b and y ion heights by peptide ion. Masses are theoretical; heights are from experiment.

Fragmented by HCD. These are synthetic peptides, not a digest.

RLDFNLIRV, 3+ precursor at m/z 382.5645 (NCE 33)
385.219[100] [b3];
387.271[43] [y3];
274.187[34] [y2];
532.288[29] [b4];
646.331[25] [b5];
500.355[20] [y4];
270.192[19] [b2];
614.398[6] [y5];
118.086[5] [y1]

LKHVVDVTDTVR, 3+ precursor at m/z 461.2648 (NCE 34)
591.310[100] [y5];
490.262[99] [y4];
375.235[67] [y3];
175.119[46] [y1];
692.409[25] [b6];
805.405[25] [y7];
346.708[23] [b6^2];
690.378[19] [y6];
478.314[19] [b4];
379.245[12] [b3];
577.382[10] [b5];
242.186[9] [b2];
274.187[8] [y2];
904.473[7] [y8];
570.804[6] [y10^2];
791.477[6] [b7];
452.740[4] [y8^2];
504.280[4] [b9^2];
396.242[4] [b7^2];
296.158[4] [y5^2];
403.206[3] [y7^2]

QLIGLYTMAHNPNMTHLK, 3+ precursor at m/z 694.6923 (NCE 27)
864.421[100] [y15^2];
779.369[68] [y13^2];
920.964[66] [y16^2];
697.837[38] [y12^2];
242.150[32] [b2];
840.440[24] [y7];
835.911[16] [y14^2];
954.483[15] [y8];
355.234[12] [b3];
647.313[11] [y11^2];
977.505[10] [y17^2];
546.274[5] [y9^2];
147.113[5] [y1];
581.793[5] [y10^2];
1091.542[4] [y9];
260.197[3] [y2]

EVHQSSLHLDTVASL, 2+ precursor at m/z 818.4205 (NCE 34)
110.071[100] [immonium H];
459.725[92] [b8^2];
366.177[84] [b3];
573.781[77] [b10^2];
624.304[55] [b11^2];
219.134[35] [y2];
781.384[33] [b7];
918.443[27] [b8];
494.236[21] [b4];
132.102[21] [y1];
1146.554[18] [b10];
516.267[17] [b9^2];
673.839[16] [b12^2];
229.118[14] [b2];
290.171[10] [y3]

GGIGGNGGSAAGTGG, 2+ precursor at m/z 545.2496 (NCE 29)
133.061[100] [y2];
285.156[23] [b4];
234.108[23] [y3];
228.134[22] [b3];
362.167[15] [y5];
291.130[14] [y4];
856.391[12] [b12];
957.438[12] [b13];
799.369[12] [b11];
342.177[11] [b5];
456.220[9] [b6]